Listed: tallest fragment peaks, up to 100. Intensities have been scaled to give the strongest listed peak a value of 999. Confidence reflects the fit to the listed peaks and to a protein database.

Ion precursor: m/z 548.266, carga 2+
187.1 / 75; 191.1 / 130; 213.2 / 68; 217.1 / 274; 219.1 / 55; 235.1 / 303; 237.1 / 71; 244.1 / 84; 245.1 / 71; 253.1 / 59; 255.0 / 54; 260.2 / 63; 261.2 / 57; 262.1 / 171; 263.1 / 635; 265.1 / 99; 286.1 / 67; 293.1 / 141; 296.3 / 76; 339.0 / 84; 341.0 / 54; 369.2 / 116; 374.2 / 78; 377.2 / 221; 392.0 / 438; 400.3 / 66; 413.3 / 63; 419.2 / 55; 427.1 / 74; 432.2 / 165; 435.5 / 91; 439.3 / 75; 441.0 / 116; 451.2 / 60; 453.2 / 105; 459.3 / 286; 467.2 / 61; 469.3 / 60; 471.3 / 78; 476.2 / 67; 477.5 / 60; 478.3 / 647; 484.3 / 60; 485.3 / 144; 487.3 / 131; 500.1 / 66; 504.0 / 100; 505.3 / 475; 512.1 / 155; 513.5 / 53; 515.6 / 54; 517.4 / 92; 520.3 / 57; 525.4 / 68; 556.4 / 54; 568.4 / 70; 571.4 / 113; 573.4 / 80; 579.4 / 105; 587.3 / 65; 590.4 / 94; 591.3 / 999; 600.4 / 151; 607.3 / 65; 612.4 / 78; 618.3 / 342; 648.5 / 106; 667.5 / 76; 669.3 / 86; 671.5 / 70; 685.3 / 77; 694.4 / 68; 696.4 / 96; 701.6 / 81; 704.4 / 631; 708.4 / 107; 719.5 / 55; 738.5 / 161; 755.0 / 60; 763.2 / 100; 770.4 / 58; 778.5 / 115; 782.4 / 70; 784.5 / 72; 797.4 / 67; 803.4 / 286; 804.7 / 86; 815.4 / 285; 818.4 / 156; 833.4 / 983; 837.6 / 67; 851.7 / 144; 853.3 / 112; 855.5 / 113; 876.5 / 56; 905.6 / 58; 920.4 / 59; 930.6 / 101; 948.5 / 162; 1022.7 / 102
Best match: FDELLTDDK (almost certain)
Modifications: none | Elemental formula: C48H74N10O19 | Calculated mass: 1094.5132 Da | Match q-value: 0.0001 | Neutral mass: 1094.517 Da | Order taken from the database: D8-K9
Assigned peaks: y2 = 262.1, y3 = 377.2, y4 = 478.3, y5 = 591.3, y6 = 704.4, y7 = 833.4, y8 = 948.5, b2 = 263.1, b3 = 392.0, b4 = 505.3, b5 = 618.3, y5-18 = 573.4, y7-18 = 815.4, b3-18 = 374.2, b4-18 = 487.3, b5-18 = 600.4, a2 = 235.1

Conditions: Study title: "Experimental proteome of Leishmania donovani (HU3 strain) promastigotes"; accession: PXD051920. Sample source (organism): Leishmania donovani. Experimental condition: strain: HU3; material: promastigote cells; time: mid-logarithmic growth phase; medium: RPMI with 10% fetal bovine serum and hemin. Proteins were subjected to digestion with trypsin. The spectra were recorded on LTQ Orbitrap Velos. Fragment masses are of low resolution, good to about 0.5 m/z.